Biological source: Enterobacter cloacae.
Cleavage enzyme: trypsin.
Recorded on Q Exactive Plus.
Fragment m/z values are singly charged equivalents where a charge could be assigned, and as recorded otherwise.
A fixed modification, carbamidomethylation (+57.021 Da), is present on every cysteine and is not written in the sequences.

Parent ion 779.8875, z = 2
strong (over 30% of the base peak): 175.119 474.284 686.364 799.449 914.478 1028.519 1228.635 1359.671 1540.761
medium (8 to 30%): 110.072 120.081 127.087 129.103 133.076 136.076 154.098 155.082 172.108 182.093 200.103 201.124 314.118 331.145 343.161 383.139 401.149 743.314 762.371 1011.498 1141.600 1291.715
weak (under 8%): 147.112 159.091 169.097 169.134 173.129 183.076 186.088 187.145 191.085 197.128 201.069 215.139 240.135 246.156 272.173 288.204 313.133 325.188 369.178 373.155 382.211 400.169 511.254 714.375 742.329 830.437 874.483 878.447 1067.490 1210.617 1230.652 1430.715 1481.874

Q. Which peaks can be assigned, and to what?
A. 175.119 y1 | 288.204 y2 | 474.284 y3 | 686.364 y5 | 799.449 y6 | 914.478 y7 | 1028.519 y8 | 1141.600 y9 | 1228.635 y10 | 1359.671 y11 | 1430.715 y12 | 200.103 b2 | 331.145 b3 | 1011.498 y8-NH3 | 1210.617 y10-H2O | 182.093 b2-H2O | 183.076 b2-NH3 | 313.133 b3-H2O | 314.118 b3-NH3 | 400.169 b4-H2O | 401.149 b4-NH3 | 1067.490 b10-H2O | 172.108 a2 | 173.129 internal SL-CO | 201.124 internal SL | 343.161 internal LND | 159.091 W immonium

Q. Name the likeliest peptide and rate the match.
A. QAMSLNDLPDWLR 0.99

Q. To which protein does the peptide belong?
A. FAD-dependent 2-octaprenylphenol hydroxylase (ubiI, A0A7H8UE59), residues 388 to 400.

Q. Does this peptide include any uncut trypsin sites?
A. It has none.